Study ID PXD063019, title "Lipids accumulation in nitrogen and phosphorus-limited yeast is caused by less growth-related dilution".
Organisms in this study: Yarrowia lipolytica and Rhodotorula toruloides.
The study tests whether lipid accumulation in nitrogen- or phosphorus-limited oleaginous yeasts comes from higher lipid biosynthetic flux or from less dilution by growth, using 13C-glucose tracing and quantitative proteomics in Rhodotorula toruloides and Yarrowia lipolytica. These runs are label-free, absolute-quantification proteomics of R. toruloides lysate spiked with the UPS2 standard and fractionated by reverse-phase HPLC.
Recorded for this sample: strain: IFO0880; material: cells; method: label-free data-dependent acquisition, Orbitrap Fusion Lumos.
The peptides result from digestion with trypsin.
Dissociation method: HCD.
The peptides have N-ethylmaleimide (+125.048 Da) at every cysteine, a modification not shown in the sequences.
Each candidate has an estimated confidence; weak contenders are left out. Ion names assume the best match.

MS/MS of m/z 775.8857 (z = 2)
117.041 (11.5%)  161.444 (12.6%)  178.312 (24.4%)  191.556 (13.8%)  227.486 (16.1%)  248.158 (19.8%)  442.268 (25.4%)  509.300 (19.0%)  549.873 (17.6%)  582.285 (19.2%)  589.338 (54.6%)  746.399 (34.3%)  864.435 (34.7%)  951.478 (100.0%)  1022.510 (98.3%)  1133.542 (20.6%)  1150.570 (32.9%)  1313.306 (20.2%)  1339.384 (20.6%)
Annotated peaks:
* 248.158 = y2 +TK
* 864.435 = y9
* 951.478 = y10 +S
* 1022.510 = y11 +A
* 1150.570 = y12 +Q
* 1133.542 = y12-NH3
* 582.285 = b6-H2O
First choice: ELSAQASSAASTAQTK
Match confidence: fairly high, 90%
Modifications: none
Theoretical neutral mass: 1549.7584 Da
Error: -1.0 ppm
Cleavages seen: 5 of 15
Precursor neutral mass: 1549.757 Da
Residues the ladder does not order: E1-A4, S8-Q14, T15-K16